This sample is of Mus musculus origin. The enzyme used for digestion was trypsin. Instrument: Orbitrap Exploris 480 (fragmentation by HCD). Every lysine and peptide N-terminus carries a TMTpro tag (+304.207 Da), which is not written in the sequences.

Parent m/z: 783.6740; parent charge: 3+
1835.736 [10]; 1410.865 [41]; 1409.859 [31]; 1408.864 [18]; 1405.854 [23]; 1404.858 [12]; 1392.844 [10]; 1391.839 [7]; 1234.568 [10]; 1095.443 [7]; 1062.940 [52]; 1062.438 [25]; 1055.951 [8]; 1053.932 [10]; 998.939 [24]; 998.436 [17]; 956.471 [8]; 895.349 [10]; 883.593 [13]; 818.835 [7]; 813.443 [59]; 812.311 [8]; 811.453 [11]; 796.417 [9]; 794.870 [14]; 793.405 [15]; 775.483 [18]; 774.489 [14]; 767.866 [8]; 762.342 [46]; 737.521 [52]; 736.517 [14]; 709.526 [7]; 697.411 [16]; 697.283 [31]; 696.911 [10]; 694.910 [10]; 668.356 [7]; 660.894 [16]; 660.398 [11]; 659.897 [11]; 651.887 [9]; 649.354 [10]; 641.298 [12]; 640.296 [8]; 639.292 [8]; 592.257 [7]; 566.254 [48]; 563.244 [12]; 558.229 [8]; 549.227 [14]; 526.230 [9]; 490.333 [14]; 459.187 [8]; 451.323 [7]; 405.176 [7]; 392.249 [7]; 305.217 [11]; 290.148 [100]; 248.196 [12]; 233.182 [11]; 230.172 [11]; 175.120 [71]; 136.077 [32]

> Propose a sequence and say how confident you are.
SQESGYYDRM[+15.9949]DYEDDR - confident, 99%

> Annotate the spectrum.
  290.15 y2
  175.12 y1
  762.34 p-CH4SO^3
  136.08 imm. Y
  697.28 y5
  793.41 b5
  549.23 y8-H2O^2
  305.22 cleaved tag
  895.35 y7-CH4SO
  1234.57 b8
  649.35 b3
  526.23 y8-CH4SO^2
  956.47 b6
  558.23 y8^2
  812.31 y6
  405.18 y3
  392.25 b1

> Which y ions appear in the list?
y1, y2, y3, y5, y6 and y8.

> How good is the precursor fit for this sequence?
That is an error of +7.6 ppm, since the calculated m/z is 783.6681.